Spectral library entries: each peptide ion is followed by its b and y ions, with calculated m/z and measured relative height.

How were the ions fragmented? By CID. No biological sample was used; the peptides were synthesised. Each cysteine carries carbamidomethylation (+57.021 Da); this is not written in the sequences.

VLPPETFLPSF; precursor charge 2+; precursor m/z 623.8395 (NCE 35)
213.16 : 3 "b2" | 253.12 : 5 "y2" | 350.17 : 83 "y3" | 463.26 : 44 "y4" | 536.31 : 7 "b5" | 610.32 : 8 "y5" |
637.36 : 8 "b6" | 711.37 : 6 "y6" | 784.42 : 40 "b7" | 897.51 : 100 "b8" | 937.47 : 2 "y8" | 994.56 : 1 "b9" |
1034.52 : 6 "y9" | 1081.59 : 6 "b10"

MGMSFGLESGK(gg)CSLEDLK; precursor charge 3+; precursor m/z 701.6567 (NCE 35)
260.20 : 10 "y2" | 320.11 : 5 "b3" | 352.69 : 2 "y6(2+)" | 375.22 : 4 "y3" | 407.14 : 5 "b4" | 432.71 : 2 "y7(2+)" |
504.27 : 5 "y4" | 554.21 : 13 "b5" | 582.29 : 9 "y9(2+)" | 611.23 : 5 "b6" | 617.35 : 6 "y5" | 620.28 : 8 "b11(2+)" |
625.81 : 25 "y10(2+)" | 690.33 : 32 "y11(2+)" | 704.38 : 1 "y6" | 724.32 : 6 "b7" | 743.81 : 3 "b13(2+)" | 746.87 : 5 "y12(2+)" |
775.38 : 33 "y13(2+)" | 800.35 : 8 "b14(2+)" | 848.91 : 52 "y14(2+)" | 853.36 : 6 "b8" | 864.41 : 18 "y7" | 892.43 : 80 "y15(2+)" |
922.39 : 31 "b16(2+)" | 940.39 : 22 "b9" | 957.95 : 24 "y16(2+)" | 978.93 : 8 "b17(2+)" | 986.46 : 100 "y17(2+)" | 997.41 : 5 "b10" |
1106.55 : 1 "y8" | 1163.57 : 2 "y9" | 1250.60 : 2 "y10"

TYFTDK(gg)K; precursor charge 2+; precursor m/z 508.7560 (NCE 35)
265.12 : 30 "b2" | 376.70 : 5 "y5(2+)" | 389.25 : 25 "y2" | 412.19 : 7 "b3" | 458.23 : 13 "y6(2+)" | 605.33 : 21 "y4" |
628.26 : 11 "b5" | 752.39 : 100 "y5" | 870.40 : 3 "b6"

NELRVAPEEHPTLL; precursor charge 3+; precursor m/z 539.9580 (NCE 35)
244.09 : 7 "b2" | 245.19 : 3 "y2" | 257.14 : 1 "b4(2+)" | 306.68 : 3 "b5(2+)" | 342.20 : 31 "b6(2+)" | 357.18 : 2 "b3" |
390.72 : 4 "b7(2+)" | 443.29 : 6 "y4" | 455.24 : 3 "b8(2+)" | 468.25 : 40 "y8(2+)" | 513.28 : 5 "b4" | 519.76 : 2 "b9(2+)" |
553.30 : 2 "y10(2+)" | 580.35 : 2 "y5" | 588.29 : 5 "b10(2+)" | 612.35 : 7 "b5" | 631.35 : 5 "y11(2+)" | 683.38 : 24 "b6" |
687.34 : 61 "b12(2+)" | 709.39 : 4 "y6" | 743.89 : 100 "b13(2+)" | 752.41 : 7 "y13(2+)" | 780.44 : 3 "b7" | 838.43 : 2 "y7" |
935.48 : 36 "y8"

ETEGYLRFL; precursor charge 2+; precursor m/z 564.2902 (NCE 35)
231.10 : 3 "b2" | 279.17 : 26 "y2" | 356.21 : 2 "y5(2+)" | 360.14 : 3 "b3" | 384.72 : 2 "y6(2+)" | 417.16 : 3 "b4" |
425.21 : 1 "b7(2+)" | 435.27 : 56 "y3" | 449.25 : 9 "y7(2+)" | 498.74 : 9 "b8(2+)" | 499.77 : 4 "y8(2+)" | 548.36 : 100 "y4" |
580.22 : 4 "b5" | 693.31 : 4 "b6" | 711.42 : 12 "y5" | 768.44 : 22 "y6" | 849.41 : 13 "b7" | 897.48 : 10 "y7" |
996.48 : 4 "b8"

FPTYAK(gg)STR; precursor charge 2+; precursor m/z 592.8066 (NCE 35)
175.12 : 2 "y1" | 245.13 : 7 "b2" | 276.17 : 4 "y2" | 338.69 : 3 "y5(2+)" | 346.18 : 6 "b3" | 363.20 : 14 "y3" |
420.22 : 3 "y6(2+)" | 470.75 : 20 "y7(2+)" | 509.24 : 4 "b4" | 519.27 : 100 "y8(2+)" | 580.28 : 4 "b5" | 605.34 : 22 "y4" |
676.37 : 39 "y5" | 822.41 : 6 "b6" | 839.44 : 30 "y6" | 909.45 : 2 "b7" | 940.48 : 37 "y7" | 1010.49 : 3 "b8" |
1037.54 : 3 "y8"

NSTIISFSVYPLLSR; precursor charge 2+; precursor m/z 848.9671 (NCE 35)
262.15 : 3 "y2" | 303.13 : 3 "b3" | 375.24 : 5 "y3" | 416.21 : 13 "b4" | 467.77 : 3 "y8(2+)" | 488.32 : 1 "y4" |
529.30 : 17 "b5" | 584.82 : 2 "y10(2+)" | 585.37 : 71 "y5" | 616.33 : 17 "b6" | 641.36 : 3 "y11(2+)" | 697.91 : 8 "y12(2+)" |
748.44 : 100 "y6" | 763.40 : 23 "b7" | 791.95 : 1 "y14(2+)" | 934.54 : 95 "y8" | 949.50 : 18 "b9" | 1081.60 : 92 "y9" |
1112.56 : 26 "b10" | 1168.64 : 89 "y10" | 1209.61 : 2 "b11" | 1281.72 : 61 "y11" | 1322.70 : 4 "b12" | 1394.80 : 8 "y12" |
1435.78 : 8 "b13" | 1522.82 : 3 "b14"

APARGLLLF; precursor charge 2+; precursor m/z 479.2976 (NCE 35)
166.09 : 23 "y1" | 227.13 : 6 "b5(2+)" | 279.17 : 41 "y2" | 340.22 : 7 "b7(2+)" | 392.25 : 5 "y3" | 396.76 : 100 "b8(2+)" |
443.78 : 16 "y8(2+)" | 566.34 : 19 "b6" | 679.42 : 78 "b7" | 789.50 : 5 "y7" | 792.51 : 68 "b8"

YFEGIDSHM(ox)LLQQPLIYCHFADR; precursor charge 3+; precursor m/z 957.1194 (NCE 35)
311.14 : 7 "b2" | 361.18 : 3 "y3" | 403.17 : 2 "y6(2+)" | 440.18 : 3 "b3" | 484.71 : 8 "y7(2+)" | 497.20 : 11 "b4" |
508.25 : 9 "y4" | 541.25 : 9 "y8(2+)" | 548.72 : 3 "b9(2+)" | 597.79 : 8 "y9(2+)" | 605.27 : 6 "b10(2+)" | 610.29 : 10 "b5" |
645.31 : 17 "y5" | 646.32 : 66 "y10(2+)" | 661.81 : 6 "b11(2+)" | 710.35 : 9 "y11(2+)" | 725.31 : 23 "b6" | 774.37 : 11 "y12(2+)" |
789.87 : 31 "b13(2+)" | 805.34 : 27 "y6" | 812.35 : 2 "b7" | 830.92 : 10 "y13(2+)" | 838.39 : 11 "b14(2+)" | 887.46 : 14 "y14(2+)" |
894.93 : 21 "b15(2+)" | 949.41 : 13 "b8" | 968.40 : 64 "y7" | 1029.51 : 16 "y16(2+)" | 1033.01 : 12 "b17(2+)" | 1073.02 : 18 "y17(2+)" |
1081.49 : 37 "y8" | 1096.44 : 6 "b9" | 1113.02 : 9 "b18(2+)" | 1130.54 : 49 "y18(2+)" | 1181.55 : 11 "b19(2+)" | 1187.08 : 12 "y19(2+)" |
1194.57 : 14 "y9" | 1209.52 : 34 "b10" | 1215.59 : 33 "y20(2+)" | 1255.09 : 7 "b20(2+)" | 1280.11 : 28 "y21(2+)" | 1290.61 : 9 "b21(2+)" |
1291.63 : 100 "y10" | 1322.61 : 27 "b11" | 1348.12 : 32 "b22(2+)" | 1353.64 : 3 "y22(2+)" | 1419.68 : 14 "y11" | 1450.67 : 21 "b12" |
1547.74 : 4 "y12" | 1578.73 : 30 "b13" | 1788.86 : 1 "b15" | 1901.95 : 2 "b16"

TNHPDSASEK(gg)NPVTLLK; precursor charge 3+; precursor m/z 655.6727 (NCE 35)
187.14 : 1 "y3(2+)" | 216.10 : 3 "b2" | 237.67 : 1 "y4(2+)" | 260.20 : 7 "y2" | 283.12 : 1 "b5(2+)" | 335.73 : 10 "y6(2+)" |
353.16 : 26 "b3" | 373.28 : 9 "y3" | 392.75 : 6 "y7(2+)" | 405.67 : 1 "b8(2+)" | 450.21 : 3 "b4" | 470.19 : 3 "b9(2+)" |
474.33 : 24 "y4" | 513.82 : 37 "y8(2+)" | 565.24 : 13 "b5" | 573.40 : 13 "y5" | 578.34 : 13 "y9(2+)" | 591.26 : 39 "b10(2+)" |
621.86 : 26 "y10(2+)" | 648.28 : 10 "b11(2+)" | 670.45 : 100 "y6" | 696.81 : 5 "b12(2+)" | 700.89 : 10 "y12(2+)" | 723.31 : 22 "b7" |
746.34 : 13 "b13(2+)" | 758.40 : 4 "y13(2+)" | 784.49 : 66 "y7" | 796.87 : 11 "b14(2+)" | 806.93 : 80 "y14(2+)" | 810.34 : 15 "b8" |
853.41 : 16 "b15(2+)" | 875.46 : 34 "y15(2+)" | 909.95 : 36 "b16(2+)" | 932.48 : 1 "y16(2+)" | 939.38 : 25 "b9" | 1026.63 : 8 "y8" |
1155.67 : 1 "y9" | 1181.52 : 3 "b10" | 1295.56 : 2 "b11"

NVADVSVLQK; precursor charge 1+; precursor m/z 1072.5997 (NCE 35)
388.26 : 38 "y3" | 400.18 : 20 "b4" | 487.32 : 29 "y4" | 499.25 : 22 "b5" | 574.36 : 82 "y5" | 586.28 : 19 "b6" |
673.42 : 100 "y6" | 685.35 : 33 "b7" | 788.45 : 39 "y7" | 798.44 : 65 "b8" | 859.49 : 52 "y8" | 926.49 : 20 "b9" |
958.56 : 9 "y9"